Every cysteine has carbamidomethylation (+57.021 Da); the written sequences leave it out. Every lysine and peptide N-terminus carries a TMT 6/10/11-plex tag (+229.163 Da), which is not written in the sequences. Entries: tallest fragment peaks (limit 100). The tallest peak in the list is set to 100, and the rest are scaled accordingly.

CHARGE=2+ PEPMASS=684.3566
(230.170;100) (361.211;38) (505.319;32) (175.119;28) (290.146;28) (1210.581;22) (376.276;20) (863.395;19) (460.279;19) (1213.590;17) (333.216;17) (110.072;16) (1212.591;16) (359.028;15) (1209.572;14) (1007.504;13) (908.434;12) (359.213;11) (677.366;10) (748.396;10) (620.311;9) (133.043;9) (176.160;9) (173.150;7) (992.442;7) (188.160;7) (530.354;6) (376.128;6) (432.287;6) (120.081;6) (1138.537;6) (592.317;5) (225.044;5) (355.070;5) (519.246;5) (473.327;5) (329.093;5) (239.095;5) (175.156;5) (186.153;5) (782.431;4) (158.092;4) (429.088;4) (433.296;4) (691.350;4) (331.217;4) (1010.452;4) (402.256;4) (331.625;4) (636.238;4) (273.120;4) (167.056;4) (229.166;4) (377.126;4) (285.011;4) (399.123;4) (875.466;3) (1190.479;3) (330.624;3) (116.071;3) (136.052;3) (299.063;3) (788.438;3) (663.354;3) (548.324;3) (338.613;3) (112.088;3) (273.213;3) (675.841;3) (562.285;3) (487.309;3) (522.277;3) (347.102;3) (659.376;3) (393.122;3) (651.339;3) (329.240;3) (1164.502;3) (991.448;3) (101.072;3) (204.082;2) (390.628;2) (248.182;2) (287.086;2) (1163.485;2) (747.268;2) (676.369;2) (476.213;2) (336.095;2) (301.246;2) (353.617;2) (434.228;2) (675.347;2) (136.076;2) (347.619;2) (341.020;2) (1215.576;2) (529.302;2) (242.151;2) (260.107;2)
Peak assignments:
133.043,C(cam) immonium
230.170,cleaved tag
333.216,a1
361.211,b1
376.276,y1
432.287,a2
460.279,b2
487.309,y2-H2O
505.319,y2
592.317,a3
620.311,b3
663.354,a4
675.347,parent-H2O²⁺
675.841,parent-NH3²⁺
677.366,y4
691.350,b4
863.395,b6
908.434,y6
992.442,b7
1007.504,y7
Leading candidate: MVCAGDEK
Reliability: 98%
Error: -0.3 ppm
Explained intensity: 44%
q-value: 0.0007
Neutral mass: 1366.699 Da
Cleavage: one end was not made by the enzyme
Stretches of unproven order: G5-D6

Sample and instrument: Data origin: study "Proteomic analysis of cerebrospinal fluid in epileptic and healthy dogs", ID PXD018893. Species sampled: Canis lupus familiaris. Proteins were cut into peptides with trypsin. Recorded on Q Exactive Plus.